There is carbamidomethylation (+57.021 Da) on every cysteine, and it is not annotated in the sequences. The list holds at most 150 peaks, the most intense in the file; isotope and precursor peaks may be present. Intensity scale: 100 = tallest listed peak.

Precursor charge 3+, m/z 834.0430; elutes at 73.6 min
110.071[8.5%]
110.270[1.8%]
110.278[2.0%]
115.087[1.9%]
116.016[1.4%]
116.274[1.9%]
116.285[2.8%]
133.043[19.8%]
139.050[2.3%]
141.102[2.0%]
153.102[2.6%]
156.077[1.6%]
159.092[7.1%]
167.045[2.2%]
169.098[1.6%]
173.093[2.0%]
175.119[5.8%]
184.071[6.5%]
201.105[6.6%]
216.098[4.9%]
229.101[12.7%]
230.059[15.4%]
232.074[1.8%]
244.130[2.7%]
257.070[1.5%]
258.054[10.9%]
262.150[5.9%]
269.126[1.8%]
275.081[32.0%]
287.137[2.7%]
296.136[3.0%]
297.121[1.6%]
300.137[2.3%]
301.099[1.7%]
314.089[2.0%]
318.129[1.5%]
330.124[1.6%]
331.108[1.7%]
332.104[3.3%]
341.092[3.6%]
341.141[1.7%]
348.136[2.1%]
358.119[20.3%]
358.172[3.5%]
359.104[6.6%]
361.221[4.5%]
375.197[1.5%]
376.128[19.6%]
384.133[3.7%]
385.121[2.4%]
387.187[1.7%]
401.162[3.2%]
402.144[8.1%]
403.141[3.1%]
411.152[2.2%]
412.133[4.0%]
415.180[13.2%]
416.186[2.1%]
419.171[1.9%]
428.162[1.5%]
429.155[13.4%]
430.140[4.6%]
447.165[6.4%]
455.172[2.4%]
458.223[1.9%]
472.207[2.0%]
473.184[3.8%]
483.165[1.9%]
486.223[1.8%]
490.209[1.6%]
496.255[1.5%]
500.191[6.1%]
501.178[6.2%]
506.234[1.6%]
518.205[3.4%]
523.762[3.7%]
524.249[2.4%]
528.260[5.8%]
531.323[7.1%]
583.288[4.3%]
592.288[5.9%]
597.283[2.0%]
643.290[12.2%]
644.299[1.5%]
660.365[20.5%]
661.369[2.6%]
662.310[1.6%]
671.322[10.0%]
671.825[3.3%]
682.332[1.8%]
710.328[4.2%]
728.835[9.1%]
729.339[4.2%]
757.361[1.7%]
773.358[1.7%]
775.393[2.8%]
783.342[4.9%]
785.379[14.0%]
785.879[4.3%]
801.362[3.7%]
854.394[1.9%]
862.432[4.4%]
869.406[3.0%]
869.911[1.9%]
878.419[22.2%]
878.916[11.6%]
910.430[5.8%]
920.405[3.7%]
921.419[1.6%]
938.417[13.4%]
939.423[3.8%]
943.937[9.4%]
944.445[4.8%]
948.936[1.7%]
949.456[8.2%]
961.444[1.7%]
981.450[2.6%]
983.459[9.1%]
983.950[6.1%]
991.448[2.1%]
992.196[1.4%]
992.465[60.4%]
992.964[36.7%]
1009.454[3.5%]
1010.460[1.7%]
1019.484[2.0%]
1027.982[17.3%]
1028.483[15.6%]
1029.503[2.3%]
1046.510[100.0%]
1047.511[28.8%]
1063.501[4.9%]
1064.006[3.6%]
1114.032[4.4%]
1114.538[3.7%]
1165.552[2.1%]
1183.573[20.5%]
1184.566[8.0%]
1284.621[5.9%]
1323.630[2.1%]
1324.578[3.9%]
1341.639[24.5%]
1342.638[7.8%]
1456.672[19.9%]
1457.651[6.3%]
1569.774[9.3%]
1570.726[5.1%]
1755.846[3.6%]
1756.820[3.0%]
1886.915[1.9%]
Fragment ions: {"1046.510": "y(10)", "275.081": "b(2)", "1047.511": "y(10)+i", "1341.639": "y(13)", "1183.573": "y(11)", "660.365": "y(6)", "358.119": "b(3)-H2O", "133.043": "a(1)", "376.128": "b(3)", "429.155": "b(4)-H2O", "415.180": "PMW internal", "229.101": "PM internal", "258.054": "b(2)-NH3", "671.322": "y(13)²⁺", "983.459": "y(18)-NH3²⁺", "110.071": "immonium H", "949.456": "y(9)", "1342.638": "y(13)+i", "159.092": "immonium W", "531.323": "y(5)", "359.104": "b(3)-NH3", "201.105": "PM-CO internal", "447.165": "b(4)", "501.178": "b(5)-NH3", "500.191": "b(5)-H2O", "592.288": "y(11)²⁺", "262.150": "y(2)", "1284.621": "y(12)", "175.119": "y(1)", "528.260": "PMWL internal", "216.098": "NT internal", "430.140": "b(4)-NH3", "361.221": "y(3)", "862.432": "y(8)", "583.288": "y(11)-H2O²⁺", "523.762": "y(10)²⁺", "358.172": "NTAA internal", "518.205": "b(5)", "671.825": "y(13)²⁺+i", "869.406": "y(16)-NH3²⁺", "296.136": "GTH internal", "775.393": "y(7)", "244.130": "TAA internal", "287.137": "NTA internal", "661.369": "y(6)+i", "300.137": "APM internal", "1323.630": "y(13)-H2O", "416.186": "PMW internal+i", "1165.552": "y(11)-H2O", "348.136": "a(3)", "141.102": "AP-CO internal", "173.093": "TA internal", "869.911": "y(16)-NH3²⁺+i", "419.171": "a(4)", "269.126": "NTA-H2O internal", "490.209": "a(5)", "169.098": "AP internal", "318.129": "MW internal", "257.070": "b(2)-H2O"}
Peptide call: CNTAAPMWLNGTHPSSDEGIVSR (0.90)
PTMs: only the fixed ones; Chemical formula: C104H162N32O36S2; Calculated monoisotopic mass: 2499.1271 Da; Explained intensity: 52%; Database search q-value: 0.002; Protein's organism: Homo sapiens; Order not fixed by the main ion series: C1-N2, P6-N10, G19-I20

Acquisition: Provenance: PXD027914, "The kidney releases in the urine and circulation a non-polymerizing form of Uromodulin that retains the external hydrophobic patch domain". Origin (species): Homo sapiens. The sample: material: urine; method: Orbitrap Exploris 480, FAIMS 3 compensation voltages, 180 min gradient. The proteins were cleaved with trypsin. The fragments were produced by HCD.